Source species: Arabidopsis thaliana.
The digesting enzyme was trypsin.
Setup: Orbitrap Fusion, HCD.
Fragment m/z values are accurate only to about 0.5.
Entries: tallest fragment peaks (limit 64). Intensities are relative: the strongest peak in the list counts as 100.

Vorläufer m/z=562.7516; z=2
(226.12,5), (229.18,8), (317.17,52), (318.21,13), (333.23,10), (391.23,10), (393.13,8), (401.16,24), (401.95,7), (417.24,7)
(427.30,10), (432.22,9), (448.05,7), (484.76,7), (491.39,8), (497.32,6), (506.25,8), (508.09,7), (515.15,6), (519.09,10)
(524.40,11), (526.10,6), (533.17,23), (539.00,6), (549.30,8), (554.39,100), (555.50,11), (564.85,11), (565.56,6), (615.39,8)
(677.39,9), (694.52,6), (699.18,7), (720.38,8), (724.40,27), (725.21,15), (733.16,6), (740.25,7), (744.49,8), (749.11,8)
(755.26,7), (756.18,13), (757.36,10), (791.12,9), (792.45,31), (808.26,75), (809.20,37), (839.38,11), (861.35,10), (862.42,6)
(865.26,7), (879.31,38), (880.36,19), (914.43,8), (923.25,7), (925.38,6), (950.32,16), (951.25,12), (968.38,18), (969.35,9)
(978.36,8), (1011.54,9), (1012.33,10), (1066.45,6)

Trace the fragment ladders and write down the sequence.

The precursor at m/z 562.7516 with charge 2+ has a neutral mass of 1123.489 Da.

y series | from C-terminus | start H2O + H+ (19.018):
y(n) 317.17: +298.15 = a gap, left open
y(n) 432.22: +115.05 = D
y(n) 724.40: +292.18 = a gap that fits E + Y (order open)
y(n) 839.38: +114.98 = D
y(n) 968.38: +129.00 = E
From the final y ion to the full peptide (MH+): 156.12 = R

The b series is read from the N-terminus and starts from a proton (1.007):
b(n) 401.16: +400.15 = a gap, left open
b(n) 808.26: +407.10 = a gap, left open
b(n) 879.31: +71.05 = A
b(n) 950.32: +71.01 = A
Remainder from the last b ion to MH+ minus water: 156.17 = R

Result: RED[gap 292.18]DAAR, incomplete where a mass is shown.

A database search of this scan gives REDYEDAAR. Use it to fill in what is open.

YE weighs 292.106, for the gap of 292.18.
Its calculated mass is 1123.489 Da, and the precursor gives 1123.489.

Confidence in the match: very strong, 99%
Assignments:
b6+	808.26
y3+	317.17
b7+	879.31
b6+ isotope	809.20
y6+	724.40
b3+	401.16
b7+ isotope	880.36
y8+	968.38
b8+	950.32
y6+ isotope	725.21
b8+ isotope	951.25
y7+	839.38
b7-H2O+	861.35
y4+	432.22
y8+ isotope	969.35
y2-NH3+	229.18
y8++	484.76